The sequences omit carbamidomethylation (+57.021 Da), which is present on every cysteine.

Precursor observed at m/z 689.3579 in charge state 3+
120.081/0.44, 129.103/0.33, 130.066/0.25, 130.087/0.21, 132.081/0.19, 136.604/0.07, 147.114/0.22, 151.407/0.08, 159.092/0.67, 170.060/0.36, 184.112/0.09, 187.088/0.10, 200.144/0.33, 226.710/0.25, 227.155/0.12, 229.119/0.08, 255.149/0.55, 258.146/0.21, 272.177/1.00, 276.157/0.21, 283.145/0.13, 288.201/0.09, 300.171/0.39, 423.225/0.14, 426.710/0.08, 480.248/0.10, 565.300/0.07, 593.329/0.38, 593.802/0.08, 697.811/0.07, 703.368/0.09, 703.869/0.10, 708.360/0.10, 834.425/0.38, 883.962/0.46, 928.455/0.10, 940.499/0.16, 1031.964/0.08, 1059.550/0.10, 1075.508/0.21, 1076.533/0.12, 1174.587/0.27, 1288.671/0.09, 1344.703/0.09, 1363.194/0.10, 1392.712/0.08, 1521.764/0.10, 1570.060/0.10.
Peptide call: WLVFDEADRILDLGFEK
Match probability: 0.99
Next best: none found
Mods: none
Chemical formula: C97H144N22O28
Mass error: -0.1 ppm
From protein: ATP-dependent DNA helicase DDX31 (DDX31, Q9H8H2)
Stretches of unproven order: F4-D5, E6-L11
Fragment ions: y1 +K 147.114; y2 +E 276.157; y3 +F 423.225; y4 +G 480.248; y5 +L 593.329; y6 +D 708.360; y12++ 703.368; y14++ +FD 834.425; y15++ +V 883.962; y16++ +L 940.499; b2 +WL 300.171; y1-H2O 129.103; y1-NH3 130.087; y2-H2O 258.146; y2-NH3++ 130.066; a2 272.177; int(LD) 229.119; imm. F 120.081; imm. W 159.092; y12++ iso1 703.869

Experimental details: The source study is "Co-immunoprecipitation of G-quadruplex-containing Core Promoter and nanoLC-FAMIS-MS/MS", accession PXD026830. The sample is from Homo sapiens. The sample: strain: HEK293T; material: nuclear extract; extract: pull-down with biotinylated G4-containing core promoter DNA; treatment: vehicle (DMSO). Digestion protease: trypsin. The peptide ions were fragmented by HCD; the mass spectrometer was Orbitrap Exploris 480.